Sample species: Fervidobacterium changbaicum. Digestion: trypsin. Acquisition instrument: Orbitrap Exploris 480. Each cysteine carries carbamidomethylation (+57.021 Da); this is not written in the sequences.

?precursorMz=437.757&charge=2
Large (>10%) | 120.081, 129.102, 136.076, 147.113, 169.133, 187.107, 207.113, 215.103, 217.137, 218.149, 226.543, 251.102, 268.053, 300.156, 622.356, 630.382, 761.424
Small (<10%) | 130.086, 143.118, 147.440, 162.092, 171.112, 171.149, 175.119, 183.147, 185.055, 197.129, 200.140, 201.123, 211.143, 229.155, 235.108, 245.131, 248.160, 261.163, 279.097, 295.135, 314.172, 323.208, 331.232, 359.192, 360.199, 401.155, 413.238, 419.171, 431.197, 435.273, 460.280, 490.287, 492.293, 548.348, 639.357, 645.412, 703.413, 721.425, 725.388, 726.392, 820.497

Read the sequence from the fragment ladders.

Precursor m/z 437.757, charge 2+, neutral mass 873.499 Da.

y ladder from the C-terminus, baseline water + proton = 19.018:
y1 147.113: +128.095 = K
y2 218.149: +71.036 = A
y3 331.232: +113.083 = L/I
y4 460.280: +129.048 = E
y6 630.382: +170.102 = a gap (could be A + V, or G + L/I, in either order)
y7 761.424: +131.042 = M
From the last y ion up to MH+: 113.08 = L/I

Result: LM[gap 170.102]ELAK, incomplete where a mass is shown. Read L as L or I.

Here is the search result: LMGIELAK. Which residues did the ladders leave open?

GI weighs 170.106, for the gap of 170.102.
Whole peptide: calculated 873.499 Da, measured 873.499.

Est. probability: 0.99
What each peak is: 129.102 (y1-18); 130.086 (y1-17); 147.113 (y1); 200.140 (y2-18); 201.123 (y2-17); 217.137 (a2); 218.149 (y2); 245.131 (b2); 300.156 (internal GIE); 314.172 (internal ELA); 331.232 (y3); 413.238 (internal GIEL); 431.197 (internal MGIE); 460.280 (y4); 630.382 (y6); 639.357 (b6-18); 761.424 (y7)